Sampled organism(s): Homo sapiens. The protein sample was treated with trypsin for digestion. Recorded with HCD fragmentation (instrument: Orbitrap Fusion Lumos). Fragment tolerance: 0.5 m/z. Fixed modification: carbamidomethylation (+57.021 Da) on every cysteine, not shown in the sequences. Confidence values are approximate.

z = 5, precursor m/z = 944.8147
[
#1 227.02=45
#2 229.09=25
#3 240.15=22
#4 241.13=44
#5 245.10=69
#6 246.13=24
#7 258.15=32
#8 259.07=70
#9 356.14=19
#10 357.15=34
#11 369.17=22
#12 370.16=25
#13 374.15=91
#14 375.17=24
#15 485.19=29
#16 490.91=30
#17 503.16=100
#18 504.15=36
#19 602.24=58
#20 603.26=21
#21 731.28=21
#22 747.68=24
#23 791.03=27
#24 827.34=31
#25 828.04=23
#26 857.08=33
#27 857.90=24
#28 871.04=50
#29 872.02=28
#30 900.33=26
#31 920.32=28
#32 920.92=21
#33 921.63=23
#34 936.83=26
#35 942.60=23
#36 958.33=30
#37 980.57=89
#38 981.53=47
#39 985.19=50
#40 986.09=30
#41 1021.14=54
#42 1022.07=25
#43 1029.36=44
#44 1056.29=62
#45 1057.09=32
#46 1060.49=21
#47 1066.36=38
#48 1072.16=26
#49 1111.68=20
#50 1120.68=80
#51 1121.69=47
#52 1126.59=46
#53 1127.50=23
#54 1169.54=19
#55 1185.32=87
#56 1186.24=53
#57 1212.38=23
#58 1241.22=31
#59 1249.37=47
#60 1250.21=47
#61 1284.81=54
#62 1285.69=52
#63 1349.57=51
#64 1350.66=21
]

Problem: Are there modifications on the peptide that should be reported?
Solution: Yes. The peptide carries the following: acetylation on the N-terminus.

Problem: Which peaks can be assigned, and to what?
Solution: 980.57 y8, 490.91 y8++, 871.04 y14++, 985.19 y16++, 1056.29 y18++, 1120.68 y19++, 747.68 y19+++, 1185.32 y20++, 1249.37 y21++, 1284.81 y22++, 857.08 y22+++, 1349.57 y23++, 1072.16 y27+++, 245.10 b2, 374.15 b3, 503.16 b4, 602.24 b5, 731.28 b6, 958.33 b8, 1241.22 b20++, 1111.68 y19-H2O++, 356.14 b3-H2O, 485.19 b4-H2O, 375.17 b3 isotope, 504.15 b4 isotope, 603.26 b5 isotope, 981.53 y8 isotope

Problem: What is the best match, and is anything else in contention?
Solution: {"(+42.01)-SDEEVEQVEEQYEEEEEAQEEAAEVHEEVHEPEEKPRPK": "high"}

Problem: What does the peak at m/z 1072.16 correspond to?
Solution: Assignment for m/z 1072.16: y27+++, i.e. the last 27 residues (EEEEEAQEEAAEVHEEVHEPEEKPRPK), charge 3+.